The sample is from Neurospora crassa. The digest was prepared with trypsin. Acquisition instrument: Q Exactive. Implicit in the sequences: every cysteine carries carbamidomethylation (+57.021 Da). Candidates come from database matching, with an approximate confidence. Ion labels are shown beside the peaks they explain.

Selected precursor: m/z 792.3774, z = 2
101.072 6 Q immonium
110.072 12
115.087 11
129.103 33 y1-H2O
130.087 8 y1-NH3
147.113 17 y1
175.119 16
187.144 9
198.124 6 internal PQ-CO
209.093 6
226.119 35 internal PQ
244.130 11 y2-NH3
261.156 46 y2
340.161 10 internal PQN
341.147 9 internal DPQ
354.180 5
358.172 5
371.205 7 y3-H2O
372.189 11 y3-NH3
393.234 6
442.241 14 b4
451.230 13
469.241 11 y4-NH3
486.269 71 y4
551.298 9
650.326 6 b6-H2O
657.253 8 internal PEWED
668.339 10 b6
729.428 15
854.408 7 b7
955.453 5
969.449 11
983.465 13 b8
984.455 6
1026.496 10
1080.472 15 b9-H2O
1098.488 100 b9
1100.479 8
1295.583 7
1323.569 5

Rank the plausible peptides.
EGVRPEWEDPQNK (very strong, 99%)

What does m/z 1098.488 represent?
The peak at m/z 1098.488 is assigned to b9, which represents the first 9 residues (EGVRPEWED), charge 1+.

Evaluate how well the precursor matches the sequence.
Error in ppm: +1.7 (calculated m/z 792.3761).